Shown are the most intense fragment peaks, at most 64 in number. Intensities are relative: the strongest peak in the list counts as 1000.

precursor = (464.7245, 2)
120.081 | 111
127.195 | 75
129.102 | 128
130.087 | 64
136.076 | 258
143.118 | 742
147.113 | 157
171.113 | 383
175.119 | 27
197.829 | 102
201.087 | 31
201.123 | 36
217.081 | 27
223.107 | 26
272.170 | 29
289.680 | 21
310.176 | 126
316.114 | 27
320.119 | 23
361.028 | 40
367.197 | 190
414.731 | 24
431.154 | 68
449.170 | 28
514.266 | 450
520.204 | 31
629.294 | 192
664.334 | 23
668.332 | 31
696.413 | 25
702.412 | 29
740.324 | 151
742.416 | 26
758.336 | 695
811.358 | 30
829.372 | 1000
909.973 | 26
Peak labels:
* 120.081 = immonium F
* 129.102 = y1-H2O
* 130.087 = y1-NH3
* 136.076 = immonium Y
* 143.118 = a2
* 147.113 = y1
* 171.113 = b2
* 201.087 = int AE
* 310.176 = y2
* 316.114 = int AED
* 367.197 = y3
* 449.170 = int EDFG
* 514.266 = y4
* 629.294 = y5
* 740.324 = y6-H2O
* 758.336 = y6
* 811.358 = y7-H2O
* 829.372 = y7
Likeliest peptide: VAEDFGYK, probability 99%
Chemical formula: C43H61N9O14
Theoretical neutral mass: 927.4338 Da
Cleavages seen: 7 of 7
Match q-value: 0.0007
Protein: Glutamine synthetase (Glul, A0A2B4SH24)
Protein positions: 224-231
Neutral mass: 927.434 Da

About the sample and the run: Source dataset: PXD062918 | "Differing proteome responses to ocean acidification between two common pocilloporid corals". This sample is of Stylophora pistillata origin. The digestion used trypsin. Precursor fragmentation: HCD.